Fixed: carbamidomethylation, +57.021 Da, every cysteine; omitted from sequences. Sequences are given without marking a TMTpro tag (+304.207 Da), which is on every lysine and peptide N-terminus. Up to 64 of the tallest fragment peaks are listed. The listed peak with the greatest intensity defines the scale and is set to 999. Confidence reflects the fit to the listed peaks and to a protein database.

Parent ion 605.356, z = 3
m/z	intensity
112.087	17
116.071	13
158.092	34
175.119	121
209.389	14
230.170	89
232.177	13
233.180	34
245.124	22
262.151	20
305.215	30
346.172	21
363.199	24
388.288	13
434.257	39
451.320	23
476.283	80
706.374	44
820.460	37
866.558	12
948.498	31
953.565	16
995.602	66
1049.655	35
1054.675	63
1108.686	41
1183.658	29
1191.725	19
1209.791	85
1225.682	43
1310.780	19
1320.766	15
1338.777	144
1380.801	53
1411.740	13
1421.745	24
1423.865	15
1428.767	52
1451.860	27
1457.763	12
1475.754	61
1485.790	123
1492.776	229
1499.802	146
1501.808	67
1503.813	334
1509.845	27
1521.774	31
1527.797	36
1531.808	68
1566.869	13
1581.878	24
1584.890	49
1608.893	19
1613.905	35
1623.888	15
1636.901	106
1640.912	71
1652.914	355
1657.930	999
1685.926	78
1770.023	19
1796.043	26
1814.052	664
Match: EKEITEITSR
P(correct): 99%
Mods: only the fixed ones; Elemental formula: C66[13C]14H138N16[15N]4O26; Share of listed intensity explained: 31%; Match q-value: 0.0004; Observed mass: 1813.046 Da
Peaks accounted for: imm(R-NH3) 112.087 | y1-NH3 158.092 | y1 175.119 | y2-NH3 245.124 | y2 262.151 | whole tag 305.215 | y3-NH3 346.172 | y3 363.199 | b1 434.257 | y4 476.283 | y6 706.374 | b2 866.558 | y8 948.498 | b3 995.602 | b4 1108.686 | b5-H2O 1191.725 | a6 1310.780 | b6-H2O 1320.766 | b6 1338.777 | y9 1380.801 | a7 1423.865 | b7 1451.860 | p 1814.052

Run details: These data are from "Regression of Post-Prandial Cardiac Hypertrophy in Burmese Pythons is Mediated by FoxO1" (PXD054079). This sample is of Python bivittatus origin. Conditions of this sample: material: heart ventricle tissue; mixed: pooled feeding timepoints (TMT multiplex). Digest: trypsin. Instrument: Q Exactive HF-X. Multiply charged fragments may be listed at their singly charged m/z, since the data were charge-deconvoluted.